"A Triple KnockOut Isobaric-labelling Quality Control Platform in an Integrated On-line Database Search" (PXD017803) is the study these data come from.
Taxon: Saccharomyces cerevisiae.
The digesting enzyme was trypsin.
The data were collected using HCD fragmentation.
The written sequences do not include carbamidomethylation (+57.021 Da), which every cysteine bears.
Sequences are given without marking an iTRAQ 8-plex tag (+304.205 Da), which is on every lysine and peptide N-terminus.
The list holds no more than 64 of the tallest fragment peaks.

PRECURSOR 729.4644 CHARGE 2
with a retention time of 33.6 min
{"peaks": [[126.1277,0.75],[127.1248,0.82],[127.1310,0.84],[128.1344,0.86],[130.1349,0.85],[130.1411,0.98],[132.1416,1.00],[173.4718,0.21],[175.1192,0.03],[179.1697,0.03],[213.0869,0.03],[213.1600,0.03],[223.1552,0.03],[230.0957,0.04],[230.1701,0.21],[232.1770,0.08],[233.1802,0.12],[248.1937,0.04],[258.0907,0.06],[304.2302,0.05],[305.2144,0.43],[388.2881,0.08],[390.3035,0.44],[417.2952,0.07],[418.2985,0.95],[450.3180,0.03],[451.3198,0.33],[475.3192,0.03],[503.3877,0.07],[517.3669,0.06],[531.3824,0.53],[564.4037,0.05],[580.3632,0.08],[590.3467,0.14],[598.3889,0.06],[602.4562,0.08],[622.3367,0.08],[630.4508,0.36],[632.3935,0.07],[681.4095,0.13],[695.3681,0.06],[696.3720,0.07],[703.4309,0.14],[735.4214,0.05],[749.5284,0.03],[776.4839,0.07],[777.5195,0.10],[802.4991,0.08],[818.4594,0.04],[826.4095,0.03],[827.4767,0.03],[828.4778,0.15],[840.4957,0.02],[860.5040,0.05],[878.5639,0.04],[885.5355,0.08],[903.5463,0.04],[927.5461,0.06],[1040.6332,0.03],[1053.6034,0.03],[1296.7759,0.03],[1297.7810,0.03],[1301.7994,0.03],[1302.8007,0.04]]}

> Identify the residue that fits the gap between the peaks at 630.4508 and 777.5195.
For a gap of 147.0687, the match is phenylalanine (F), with residue mass 147.0684.

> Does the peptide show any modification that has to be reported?
No modifications to list.

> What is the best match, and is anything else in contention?
LLVFTEK, 99%

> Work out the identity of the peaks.
305.2144,whole tag
390.3035,a1
418.2985,b1
451.3198,y1
503.3877,a2
531.3824,b2
580.3632,y2
602.4562,a3
630.4508,b3
681.4095,y3
749.5284,a4
777.5195,b4
828.4778,y4
878.5639,b5
927.5461,y5
1040.6332,y6

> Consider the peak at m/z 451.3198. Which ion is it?
Ion y1 is the peak at m/z 451.3198: the last residue (K), charge 1+.

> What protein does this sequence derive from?
Protein HGH1 (HGH1, P48362), residues 215 to 221.

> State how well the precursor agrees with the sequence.
The theoretical value, m/z 729.4630, yields a relative error of +1.9 ppm.

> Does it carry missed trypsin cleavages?
It has none.